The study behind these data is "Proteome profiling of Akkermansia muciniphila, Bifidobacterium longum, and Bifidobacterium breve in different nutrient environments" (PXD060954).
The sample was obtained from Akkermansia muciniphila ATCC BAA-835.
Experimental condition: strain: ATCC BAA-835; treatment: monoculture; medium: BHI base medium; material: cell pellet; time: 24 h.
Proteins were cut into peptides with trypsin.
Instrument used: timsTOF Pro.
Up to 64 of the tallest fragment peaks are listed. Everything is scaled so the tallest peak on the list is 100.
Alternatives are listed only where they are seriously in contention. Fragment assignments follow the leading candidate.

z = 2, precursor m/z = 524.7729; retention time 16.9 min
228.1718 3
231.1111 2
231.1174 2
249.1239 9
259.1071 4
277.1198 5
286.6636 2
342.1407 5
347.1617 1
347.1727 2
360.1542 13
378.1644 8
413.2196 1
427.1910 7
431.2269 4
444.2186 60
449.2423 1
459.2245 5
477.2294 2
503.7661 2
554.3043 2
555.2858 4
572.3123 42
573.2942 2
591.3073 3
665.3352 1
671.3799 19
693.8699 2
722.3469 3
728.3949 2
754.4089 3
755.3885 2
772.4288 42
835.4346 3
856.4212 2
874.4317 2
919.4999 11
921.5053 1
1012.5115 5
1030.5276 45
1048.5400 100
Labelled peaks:
y3 +GDR 347.17
y4 +P 444.22
y5 +K 572.31
y5^2 286.66
y6 +V 671.38
y7 +T 772.43
y8 +F 919.50
b2 +EF 277.12
b3 +T 378.16
b4 +V 477.23
b8 874.43
y4-NH3 427.19
y5-H2O 554.30
y5-NH3 555.29
y7-H2O 754.41
b2-H2O 259.11
b3-H2O 360.15
b4-H2O 459.22
b8-H2O 856.42
a2 249.12
prec 1048.54
VK internal 228.17
Candidates: {"EFTVKPGDR": 0.99}
Modified residues: none; Matched intensity: 80%; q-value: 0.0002; Source protein: Co-chaperonin GroES (groES, B2UKV7); Observed mass: 1047.531 Da; Cleavage: one end was not made by the enzyme